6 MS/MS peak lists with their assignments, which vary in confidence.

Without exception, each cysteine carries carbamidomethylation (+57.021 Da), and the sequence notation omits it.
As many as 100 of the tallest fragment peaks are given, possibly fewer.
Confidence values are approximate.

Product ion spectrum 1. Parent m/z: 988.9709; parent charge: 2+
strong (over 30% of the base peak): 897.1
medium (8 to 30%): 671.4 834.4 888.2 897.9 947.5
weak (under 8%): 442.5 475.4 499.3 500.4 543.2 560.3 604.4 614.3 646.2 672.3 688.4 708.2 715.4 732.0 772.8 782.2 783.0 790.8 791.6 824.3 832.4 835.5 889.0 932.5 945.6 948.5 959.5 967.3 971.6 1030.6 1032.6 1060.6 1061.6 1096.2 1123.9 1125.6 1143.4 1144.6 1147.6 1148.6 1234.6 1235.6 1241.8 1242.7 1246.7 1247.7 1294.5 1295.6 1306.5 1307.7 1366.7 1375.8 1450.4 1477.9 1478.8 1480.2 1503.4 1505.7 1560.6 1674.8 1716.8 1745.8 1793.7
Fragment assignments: 499.3 = y4 | 614.3 = y5 | 671.4 = y6 | 834.4 = y7 | 947.5 = y8 | 1060.6 = y9 | 1147.6 = y10 | 897.1 = y15++ | 932.5 = y16++ | 1030.6 = b9 | 888.2 = y15-H2O++ | 715.4 = a6 | 672.3 = y6 isotope | 835.5 = y7 isotope | 948.5 = y8 isotope | 1061.6 = y9 isotope | 1148.6 = y10 isotope
Rank 1: IAPDQW[Dioxidation]SSLLYGDQSHK
Confidence: 0.85
Calculated mass: 1975.9276 Da | Share of listed intensity explained: 55% | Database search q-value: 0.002

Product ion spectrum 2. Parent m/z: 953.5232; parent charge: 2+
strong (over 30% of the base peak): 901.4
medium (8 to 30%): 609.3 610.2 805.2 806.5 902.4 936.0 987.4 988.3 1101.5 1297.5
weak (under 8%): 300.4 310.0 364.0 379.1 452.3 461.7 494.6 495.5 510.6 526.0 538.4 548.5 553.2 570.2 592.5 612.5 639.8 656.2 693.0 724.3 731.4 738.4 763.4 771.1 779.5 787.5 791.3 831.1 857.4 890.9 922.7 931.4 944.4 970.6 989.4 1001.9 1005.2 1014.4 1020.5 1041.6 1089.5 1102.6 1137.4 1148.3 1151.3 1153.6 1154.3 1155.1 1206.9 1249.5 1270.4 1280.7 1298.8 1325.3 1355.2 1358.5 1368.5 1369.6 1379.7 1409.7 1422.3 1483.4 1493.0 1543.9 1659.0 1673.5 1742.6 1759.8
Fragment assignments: 901.4 = y8 | 1014.4 = y9 | 1101.5 = y10 | 1297.5 = y12 | 1368.5 = y13 | 538.4 = b6 | 609.3 = b7 | 805.2 = b9 | 1005.2 = b11 | 1280.7 = y12-NH3 | 987.4 = b11-H2O | 944.4 = precursor-H2O++ | 902.4 = y8 isotope | 988.3 = b11-H2O isotope | 1369.6 = y13 isotope
Rank 1: [Delta:H(2)C(2)]-LGLGGNAPVSIPQQSQSVK
Confidence: 0.85
Calculated mass: 1905.0320 Da | Share of listed intensity explained: 59% | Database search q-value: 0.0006

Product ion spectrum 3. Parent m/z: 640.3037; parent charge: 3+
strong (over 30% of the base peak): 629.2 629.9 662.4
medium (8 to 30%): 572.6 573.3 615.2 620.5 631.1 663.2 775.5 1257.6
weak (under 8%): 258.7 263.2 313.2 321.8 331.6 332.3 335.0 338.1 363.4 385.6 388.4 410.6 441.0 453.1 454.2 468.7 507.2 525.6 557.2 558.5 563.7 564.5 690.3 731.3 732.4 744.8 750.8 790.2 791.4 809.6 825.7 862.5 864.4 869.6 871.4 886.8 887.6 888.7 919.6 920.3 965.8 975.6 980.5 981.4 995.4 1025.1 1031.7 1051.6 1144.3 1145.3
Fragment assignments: nothing assigned
Rank 1: no peptide assigned

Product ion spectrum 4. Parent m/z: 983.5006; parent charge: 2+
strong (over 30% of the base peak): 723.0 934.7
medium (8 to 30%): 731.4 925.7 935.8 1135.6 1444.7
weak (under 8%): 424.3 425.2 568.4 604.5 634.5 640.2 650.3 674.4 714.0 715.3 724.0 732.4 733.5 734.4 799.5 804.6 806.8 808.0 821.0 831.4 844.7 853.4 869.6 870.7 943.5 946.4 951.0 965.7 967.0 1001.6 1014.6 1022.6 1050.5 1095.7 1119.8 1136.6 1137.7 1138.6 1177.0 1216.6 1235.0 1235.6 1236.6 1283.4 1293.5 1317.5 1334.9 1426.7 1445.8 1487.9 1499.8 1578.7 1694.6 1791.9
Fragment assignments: 731.4 = y7 | 1022.6 = y10 | 1135.6 = y11 | 568.4 = y11++ | 674.4 = y13++ | 1444.7 = y14 | 723.0 = y14++ | 831.4 = b8 | 1001.6 = b10 | 1235.6 = b12 | 1791.9 = b18 | 714.0 = y14-H2O++ | 821.0 = y16-H3PO4++ | 870.7 = y17-H3PO4++ | 424.3 = b5-H3PO4 | 733.5 = b8-H3PO4 | 934.7 = precursor-H3PO4++ | 732.4 = y7 isotope | 734.4 = b8-H3PO4 isotope | 1136.6 = y11 isotope | 1445.8 = y14 isotope
Rank 1: AGVLT[Phospho]PPDLGPHPPPPAPR
Confidence: 0.95
Calculated mass: 1964.9873 Da | Share of listed intensity explained: 71% | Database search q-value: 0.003

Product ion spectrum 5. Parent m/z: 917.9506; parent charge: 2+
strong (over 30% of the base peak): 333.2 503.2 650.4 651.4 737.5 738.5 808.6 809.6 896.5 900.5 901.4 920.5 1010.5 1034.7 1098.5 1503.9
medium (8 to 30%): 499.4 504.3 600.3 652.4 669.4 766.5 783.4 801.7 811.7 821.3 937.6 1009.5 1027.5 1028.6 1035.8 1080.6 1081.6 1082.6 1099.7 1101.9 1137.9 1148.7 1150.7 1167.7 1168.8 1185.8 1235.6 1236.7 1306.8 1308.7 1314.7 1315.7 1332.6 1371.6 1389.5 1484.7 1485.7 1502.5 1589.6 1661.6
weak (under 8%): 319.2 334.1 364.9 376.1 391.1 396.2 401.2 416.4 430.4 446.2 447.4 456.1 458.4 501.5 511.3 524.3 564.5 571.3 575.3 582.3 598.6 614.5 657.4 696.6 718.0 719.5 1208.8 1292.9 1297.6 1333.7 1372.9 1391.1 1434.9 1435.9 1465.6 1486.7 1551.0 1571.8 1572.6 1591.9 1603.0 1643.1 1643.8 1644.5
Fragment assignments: 333.2 = y3 | 446.2 = y4 | 503.2 = y5 | 650.4 = y6 | 737.5 = y7 | 808.6 = y8 | 1034.7 = y10 | 1148.7 = y11 | 1235.6 = y12 | 1306.8 = y13 | 1434.9 = y14 | 718.0 = y14++ | 401.2 = b4 | 600.3 = b6 | 1027.5 = b10 | 1098.5 = b11 | 1185.8 = b12 | 1332.6 = b13 | 1389.5 = b14 | 1502.5 = b15 | 1589.6 = b16 | 719.5 = y7-H2O | 511.3 = b5-H2O | 582.3 = b6-H2O | 669.4 = b7-H2O | 783.4 = b8-H2O | 896.5 = b9-H2O | 1009.5 = b10-H2O | 1010.5 = b10-NH3 | 1080.6 = b11-H2O | 1081.6 = b11-NH3 | 1167.7 = b12-H2O | 1314.7 = b13-H2O | 1371.6 = b14-H2O | 1484.7 = b15-H2O | 1571.8 = b16-H2O | 504.3 = y5 isotope | 809.6 = y8 isotope | 1035.8 = y10 isotope | 1082.6 = b11-NH3 isotope | 1099.7 = b11 isotope | 1168.8 = b12-H2O isotope | 1236.7 = y12 isotope | 1315.7 = b13-H2O isotope | 1333.7 = b13 isotope | 1435.9 = y14 isotope
Rank 1: [Acetyl]-GDADQASNILASFGLSAR
Confidence: 0.60

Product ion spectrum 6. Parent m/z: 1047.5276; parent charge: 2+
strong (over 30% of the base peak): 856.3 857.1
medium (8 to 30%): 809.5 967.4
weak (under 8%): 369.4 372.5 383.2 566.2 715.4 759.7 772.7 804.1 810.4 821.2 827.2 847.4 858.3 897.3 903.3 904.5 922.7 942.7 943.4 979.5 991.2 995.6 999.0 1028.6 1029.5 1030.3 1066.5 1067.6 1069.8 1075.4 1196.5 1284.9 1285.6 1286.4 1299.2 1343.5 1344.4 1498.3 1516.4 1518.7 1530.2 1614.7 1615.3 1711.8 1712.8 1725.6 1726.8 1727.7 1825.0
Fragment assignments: 369.4 = y3 | 809.5 = y7 | 979.5 = y9 | 1066.5 = y10 | 1614.7 = y14 | 1711.8 = y15 | 856.3 = y15++ | 991.2 = y18++ | 1285.6 = b12 | 1725.6 = b16 | 847.4 = y15-H2O++ | 810.4 = y7 isotope | 1067.6 = y10 isotope | 1712.8 = y15 isotope | 1726.8 = b16 isotope
Rank 1: LPGDPPCW[Trp->Kynurenin]TSGLPFPVPPR
Confidence: 0.85
Calculated mass: 2093.0404 Da | Share of listed intensity explained: 52% | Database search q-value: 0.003

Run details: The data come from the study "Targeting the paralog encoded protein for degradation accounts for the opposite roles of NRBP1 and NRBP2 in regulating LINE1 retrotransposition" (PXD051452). The sample derives from Homo sapiens. The digesting enzyme was trypsin. Low-resolution MS/MS; allow 0.5 m/z on fragment masses.